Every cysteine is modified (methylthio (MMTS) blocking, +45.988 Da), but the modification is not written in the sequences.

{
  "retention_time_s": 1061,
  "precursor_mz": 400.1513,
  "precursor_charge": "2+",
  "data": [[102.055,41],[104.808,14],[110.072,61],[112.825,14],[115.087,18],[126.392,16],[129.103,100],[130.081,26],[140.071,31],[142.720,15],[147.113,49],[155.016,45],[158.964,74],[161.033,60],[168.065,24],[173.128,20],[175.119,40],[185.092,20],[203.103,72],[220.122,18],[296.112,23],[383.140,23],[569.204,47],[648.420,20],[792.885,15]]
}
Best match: TEGESCK [confident, 98%]
Modifications: only the fixed ones
Calculated mass: 798.2888 Da
Explained intensity: 40%
Bonds covered: 4 of 6
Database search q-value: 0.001
Protein: Serotransferrin (TF, Q29443)
Protein positions: 436-442
Order not fixed by the main ion series: T1-E2, G3-E4
Fragment assignments: 129.103: y1-H2O, 203.103: a2, 147.113: y1, 569.204: y5, 102.055: imm E, 383.140: y3, 296.112: y2

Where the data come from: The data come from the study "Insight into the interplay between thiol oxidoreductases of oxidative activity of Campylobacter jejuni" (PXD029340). The sample was sourced from Campylobacter jejuni subsp. jejuni 81116. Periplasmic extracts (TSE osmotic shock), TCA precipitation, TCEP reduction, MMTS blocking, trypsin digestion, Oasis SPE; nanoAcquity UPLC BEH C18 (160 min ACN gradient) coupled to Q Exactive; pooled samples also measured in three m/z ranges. The proteins were cleaved with trypsin. MS instrument: Q Exactive.